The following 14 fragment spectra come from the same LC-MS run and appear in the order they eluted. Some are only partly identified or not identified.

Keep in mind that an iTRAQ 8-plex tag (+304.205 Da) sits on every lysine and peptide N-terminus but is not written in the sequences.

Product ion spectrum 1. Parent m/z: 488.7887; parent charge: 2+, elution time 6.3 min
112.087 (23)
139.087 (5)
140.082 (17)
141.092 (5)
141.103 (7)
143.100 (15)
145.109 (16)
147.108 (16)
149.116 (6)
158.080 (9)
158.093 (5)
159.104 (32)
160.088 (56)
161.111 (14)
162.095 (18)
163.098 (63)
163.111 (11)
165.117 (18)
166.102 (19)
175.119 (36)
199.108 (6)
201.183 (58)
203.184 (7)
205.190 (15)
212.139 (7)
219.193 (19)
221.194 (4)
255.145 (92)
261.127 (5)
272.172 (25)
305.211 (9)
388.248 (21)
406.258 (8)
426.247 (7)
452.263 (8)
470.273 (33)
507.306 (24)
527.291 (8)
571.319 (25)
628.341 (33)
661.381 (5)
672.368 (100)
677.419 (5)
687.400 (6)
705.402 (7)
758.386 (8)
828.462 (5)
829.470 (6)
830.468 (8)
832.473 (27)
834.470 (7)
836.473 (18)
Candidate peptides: no reliable match

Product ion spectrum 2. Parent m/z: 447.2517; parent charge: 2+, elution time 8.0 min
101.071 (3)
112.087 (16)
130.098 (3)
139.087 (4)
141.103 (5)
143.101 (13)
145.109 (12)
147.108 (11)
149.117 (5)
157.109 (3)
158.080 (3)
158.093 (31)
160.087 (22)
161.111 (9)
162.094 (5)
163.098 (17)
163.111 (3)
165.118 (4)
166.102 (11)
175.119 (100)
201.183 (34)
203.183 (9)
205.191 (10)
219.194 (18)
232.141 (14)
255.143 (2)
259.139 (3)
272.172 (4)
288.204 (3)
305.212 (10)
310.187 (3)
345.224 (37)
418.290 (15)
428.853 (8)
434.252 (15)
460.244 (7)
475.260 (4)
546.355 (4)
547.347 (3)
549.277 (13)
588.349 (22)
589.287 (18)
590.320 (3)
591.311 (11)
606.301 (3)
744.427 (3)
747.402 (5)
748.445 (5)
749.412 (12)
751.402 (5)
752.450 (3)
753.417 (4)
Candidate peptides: unassigned

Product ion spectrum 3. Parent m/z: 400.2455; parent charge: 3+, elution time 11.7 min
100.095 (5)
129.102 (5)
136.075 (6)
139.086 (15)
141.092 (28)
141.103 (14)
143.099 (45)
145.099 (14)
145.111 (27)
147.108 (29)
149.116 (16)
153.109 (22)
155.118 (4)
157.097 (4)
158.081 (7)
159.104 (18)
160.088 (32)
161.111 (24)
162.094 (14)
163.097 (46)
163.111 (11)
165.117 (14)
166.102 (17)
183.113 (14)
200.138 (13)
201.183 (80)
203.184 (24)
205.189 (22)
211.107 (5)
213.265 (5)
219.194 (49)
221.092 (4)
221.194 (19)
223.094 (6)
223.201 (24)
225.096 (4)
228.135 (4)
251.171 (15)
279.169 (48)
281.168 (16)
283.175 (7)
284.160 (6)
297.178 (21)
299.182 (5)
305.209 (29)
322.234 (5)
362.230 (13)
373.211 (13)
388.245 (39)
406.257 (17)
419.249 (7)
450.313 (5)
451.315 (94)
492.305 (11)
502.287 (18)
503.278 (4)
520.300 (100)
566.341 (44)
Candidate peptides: no peptide assigned

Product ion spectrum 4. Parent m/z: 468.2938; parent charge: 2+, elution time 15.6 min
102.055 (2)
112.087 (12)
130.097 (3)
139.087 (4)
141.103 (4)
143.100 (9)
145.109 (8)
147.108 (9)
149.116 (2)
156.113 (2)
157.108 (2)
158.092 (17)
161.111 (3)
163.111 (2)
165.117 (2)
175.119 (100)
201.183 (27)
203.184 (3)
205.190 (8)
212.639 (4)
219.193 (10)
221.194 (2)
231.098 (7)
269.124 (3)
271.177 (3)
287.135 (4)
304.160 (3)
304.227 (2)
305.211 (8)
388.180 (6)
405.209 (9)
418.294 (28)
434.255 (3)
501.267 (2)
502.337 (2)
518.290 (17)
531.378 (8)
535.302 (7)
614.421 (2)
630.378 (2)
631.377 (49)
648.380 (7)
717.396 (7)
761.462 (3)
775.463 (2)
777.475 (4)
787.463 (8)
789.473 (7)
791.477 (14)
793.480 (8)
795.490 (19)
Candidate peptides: unknown

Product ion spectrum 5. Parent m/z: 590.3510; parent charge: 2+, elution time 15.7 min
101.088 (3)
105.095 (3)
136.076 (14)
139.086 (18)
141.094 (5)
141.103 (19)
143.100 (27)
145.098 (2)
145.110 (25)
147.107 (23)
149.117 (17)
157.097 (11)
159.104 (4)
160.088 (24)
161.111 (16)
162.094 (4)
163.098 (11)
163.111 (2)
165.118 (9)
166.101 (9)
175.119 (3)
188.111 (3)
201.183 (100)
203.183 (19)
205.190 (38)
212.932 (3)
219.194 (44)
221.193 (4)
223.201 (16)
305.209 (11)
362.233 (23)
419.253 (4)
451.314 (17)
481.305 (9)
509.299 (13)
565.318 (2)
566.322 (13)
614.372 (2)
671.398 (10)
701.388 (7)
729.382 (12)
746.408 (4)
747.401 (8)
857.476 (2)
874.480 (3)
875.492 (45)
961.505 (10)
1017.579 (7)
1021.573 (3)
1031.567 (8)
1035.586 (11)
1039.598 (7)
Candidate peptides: no peptide assigned

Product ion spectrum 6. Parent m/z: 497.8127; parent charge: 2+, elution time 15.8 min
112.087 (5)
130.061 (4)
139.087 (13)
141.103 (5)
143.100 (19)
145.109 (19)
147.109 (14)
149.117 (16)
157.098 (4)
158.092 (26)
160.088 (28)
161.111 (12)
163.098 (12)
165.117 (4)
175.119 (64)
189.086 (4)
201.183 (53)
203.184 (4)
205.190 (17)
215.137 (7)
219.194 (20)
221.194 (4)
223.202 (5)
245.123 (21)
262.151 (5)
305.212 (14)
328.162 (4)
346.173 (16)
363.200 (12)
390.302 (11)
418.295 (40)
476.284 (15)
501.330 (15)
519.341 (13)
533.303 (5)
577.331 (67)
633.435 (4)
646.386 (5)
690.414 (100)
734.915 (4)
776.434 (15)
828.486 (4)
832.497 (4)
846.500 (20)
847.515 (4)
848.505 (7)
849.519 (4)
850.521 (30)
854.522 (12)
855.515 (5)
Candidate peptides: not identified

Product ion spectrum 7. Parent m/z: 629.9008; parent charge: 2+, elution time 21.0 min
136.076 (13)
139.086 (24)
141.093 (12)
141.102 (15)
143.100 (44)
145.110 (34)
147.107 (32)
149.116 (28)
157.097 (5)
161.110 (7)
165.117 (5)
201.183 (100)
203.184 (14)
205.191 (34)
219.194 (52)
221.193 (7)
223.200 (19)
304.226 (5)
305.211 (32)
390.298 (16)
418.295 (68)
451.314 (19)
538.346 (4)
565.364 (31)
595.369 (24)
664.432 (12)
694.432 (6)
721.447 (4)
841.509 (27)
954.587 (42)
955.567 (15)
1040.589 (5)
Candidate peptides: unknown

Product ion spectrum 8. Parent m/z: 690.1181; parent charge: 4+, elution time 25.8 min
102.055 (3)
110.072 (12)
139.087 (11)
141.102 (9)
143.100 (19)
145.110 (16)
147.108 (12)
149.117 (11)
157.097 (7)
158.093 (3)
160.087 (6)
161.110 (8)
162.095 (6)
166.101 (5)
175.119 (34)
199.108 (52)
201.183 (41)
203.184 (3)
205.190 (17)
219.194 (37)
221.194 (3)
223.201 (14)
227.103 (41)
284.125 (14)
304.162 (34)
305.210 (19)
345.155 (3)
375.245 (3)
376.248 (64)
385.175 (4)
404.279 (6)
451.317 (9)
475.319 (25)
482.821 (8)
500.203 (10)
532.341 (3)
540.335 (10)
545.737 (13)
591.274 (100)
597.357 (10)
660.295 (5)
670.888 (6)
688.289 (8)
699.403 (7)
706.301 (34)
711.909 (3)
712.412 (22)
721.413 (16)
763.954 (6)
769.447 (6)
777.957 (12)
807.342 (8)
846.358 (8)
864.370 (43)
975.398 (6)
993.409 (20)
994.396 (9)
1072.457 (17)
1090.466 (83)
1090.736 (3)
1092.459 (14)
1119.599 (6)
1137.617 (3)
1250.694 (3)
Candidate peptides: unknown

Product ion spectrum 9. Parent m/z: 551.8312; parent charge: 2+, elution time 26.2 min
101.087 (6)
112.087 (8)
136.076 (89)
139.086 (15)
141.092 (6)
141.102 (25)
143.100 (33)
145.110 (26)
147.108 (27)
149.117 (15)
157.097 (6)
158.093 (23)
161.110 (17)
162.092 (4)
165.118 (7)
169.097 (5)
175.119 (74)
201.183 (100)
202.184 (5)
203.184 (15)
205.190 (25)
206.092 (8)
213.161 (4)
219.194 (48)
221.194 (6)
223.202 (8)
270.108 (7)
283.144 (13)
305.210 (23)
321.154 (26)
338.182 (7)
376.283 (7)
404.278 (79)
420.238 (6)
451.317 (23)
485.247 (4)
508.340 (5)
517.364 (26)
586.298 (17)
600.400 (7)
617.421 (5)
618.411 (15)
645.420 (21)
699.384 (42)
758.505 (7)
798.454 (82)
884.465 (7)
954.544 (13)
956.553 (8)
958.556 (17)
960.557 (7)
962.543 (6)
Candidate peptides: no peptide assigned

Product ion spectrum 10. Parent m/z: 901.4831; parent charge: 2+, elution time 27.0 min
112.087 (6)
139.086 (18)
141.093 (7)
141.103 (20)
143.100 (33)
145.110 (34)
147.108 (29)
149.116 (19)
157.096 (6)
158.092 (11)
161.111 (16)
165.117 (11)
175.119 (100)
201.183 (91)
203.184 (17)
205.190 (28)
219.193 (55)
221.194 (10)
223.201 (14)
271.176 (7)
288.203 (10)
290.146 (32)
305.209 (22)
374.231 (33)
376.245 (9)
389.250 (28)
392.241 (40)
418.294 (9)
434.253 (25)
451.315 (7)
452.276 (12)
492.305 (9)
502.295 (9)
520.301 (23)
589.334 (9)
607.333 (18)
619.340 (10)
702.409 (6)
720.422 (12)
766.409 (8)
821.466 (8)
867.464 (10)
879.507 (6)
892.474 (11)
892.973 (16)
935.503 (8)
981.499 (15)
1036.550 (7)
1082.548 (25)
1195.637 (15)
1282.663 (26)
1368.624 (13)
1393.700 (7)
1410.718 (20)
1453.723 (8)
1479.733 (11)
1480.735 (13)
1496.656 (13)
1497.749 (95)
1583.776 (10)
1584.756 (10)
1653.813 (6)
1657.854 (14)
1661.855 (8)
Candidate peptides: no peptide assigned

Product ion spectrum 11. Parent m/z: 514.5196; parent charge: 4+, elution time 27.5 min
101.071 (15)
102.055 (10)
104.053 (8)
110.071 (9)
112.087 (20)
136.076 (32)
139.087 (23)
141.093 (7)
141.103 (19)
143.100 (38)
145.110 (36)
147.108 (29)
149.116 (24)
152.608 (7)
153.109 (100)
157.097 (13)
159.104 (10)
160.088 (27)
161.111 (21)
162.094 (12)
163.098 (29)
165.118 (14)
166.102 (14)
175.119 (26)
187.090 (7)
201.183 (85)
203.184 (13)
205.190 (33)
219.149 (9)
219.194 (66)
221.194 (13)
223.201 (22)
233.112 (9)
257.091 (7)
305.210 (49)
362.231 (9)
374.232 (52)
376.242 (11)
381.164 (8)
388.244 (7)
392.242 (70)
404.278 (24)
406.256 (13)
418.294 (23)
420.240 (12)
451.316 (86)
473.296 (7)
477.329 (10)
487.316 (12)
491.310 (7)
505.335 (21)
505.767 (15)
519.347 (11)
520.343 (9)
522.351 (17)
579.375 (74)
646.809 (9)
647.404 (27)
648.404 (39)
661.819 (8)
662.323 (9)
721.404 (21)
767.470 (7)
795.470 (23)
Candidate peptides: unknown

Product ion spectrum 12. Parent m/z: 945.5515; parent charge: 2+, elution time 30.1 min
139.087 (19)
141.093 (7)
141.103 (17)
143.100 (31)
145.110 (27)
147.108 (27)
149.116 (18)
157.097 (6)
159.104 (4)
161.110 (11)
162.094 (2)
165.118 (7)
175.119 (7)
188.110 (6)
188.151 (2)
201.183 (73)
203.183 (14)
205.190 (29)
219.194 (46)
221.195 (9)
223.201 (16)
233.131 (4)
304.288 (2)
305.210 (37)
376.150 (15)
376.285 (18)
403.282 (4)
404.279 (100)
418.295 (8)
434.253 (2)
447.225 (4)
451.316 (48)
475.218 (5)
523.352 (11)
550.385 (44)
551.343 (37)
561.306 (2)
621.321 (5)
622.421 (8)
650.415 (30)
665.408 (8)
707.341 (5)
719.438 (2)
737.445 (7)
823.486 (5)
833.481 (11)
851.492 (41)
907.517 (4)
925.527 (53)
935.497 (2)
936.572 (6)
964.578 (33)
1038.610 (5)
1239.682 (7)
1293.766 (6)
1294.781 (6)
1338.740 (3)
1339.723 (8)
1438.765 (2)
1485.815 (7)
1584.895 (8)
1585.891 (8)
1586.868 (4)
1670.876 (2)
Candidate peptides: unidentified

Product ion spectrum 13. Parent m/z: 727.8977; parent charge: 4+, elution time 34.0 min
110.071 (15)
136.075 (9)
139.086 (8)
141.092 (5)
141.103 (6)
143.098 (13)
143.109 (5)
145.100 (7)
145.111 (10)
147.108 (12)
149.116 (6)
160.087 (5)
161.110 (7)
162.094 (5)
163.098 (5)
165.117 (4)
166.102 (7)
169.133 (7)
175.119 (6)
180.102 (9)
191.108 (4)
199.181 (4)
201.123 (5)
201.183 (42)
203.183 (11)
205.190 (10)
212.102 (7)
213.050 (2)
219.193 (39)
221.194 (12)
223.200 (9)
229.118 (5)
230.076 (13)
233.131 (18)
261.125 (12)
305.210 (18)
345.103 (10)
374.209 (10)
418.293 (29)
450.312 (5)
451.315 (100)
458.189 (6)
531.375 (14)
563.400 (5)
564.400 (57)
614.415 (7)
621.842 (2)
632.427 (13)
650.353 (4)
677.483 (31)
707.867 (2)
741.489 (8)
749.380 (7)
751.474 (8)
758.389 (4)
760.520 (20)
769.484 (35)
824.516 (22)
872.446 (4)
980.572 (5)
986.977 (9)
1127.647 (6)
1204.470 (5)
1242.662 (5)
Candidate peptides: no reliable match

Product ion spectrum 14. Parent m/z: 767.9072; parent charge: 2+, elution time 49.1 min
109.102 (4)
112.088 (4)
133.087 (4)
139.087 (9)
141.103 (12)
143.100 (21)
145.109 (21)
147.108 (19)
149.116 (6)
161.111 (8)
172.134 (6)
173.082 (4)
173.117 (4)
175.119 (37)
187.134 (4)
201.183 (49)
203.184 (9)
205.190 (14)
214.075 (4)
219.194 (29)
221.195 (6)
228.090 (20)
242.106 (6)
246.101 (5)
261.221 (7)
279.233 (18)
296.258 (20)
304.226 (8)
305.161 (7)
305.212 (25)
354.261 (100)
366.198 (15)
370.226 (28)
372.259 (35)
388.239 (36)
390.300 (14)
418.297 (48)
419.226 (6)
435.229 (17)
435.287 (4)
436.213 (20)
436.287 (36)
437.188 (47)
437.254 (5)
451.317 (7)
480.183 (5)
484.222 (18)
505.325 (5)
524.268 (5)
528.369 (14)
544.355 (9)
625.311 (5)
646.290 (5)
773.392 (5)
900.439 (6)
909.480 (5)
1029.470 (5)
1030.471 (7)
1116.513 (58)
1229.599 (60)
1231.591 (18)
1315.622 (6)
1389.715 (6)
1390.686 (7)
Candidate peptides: none found

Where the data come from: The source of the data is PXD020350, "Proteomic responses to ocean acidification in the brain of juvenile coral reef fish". The sample is from Acanthochromis polyacanthus. The sample: material: whole brain; time: juvenile, 5 weeks old; extract: protein, tryptic peptides, SCX fractionated; mixed channels: control and elevated CO2 (short-term, long-term, inter-generational) for sensitive and tolerant parental phenotypes. For digestion, trypsin was used. Acquired on Q Exactive HF.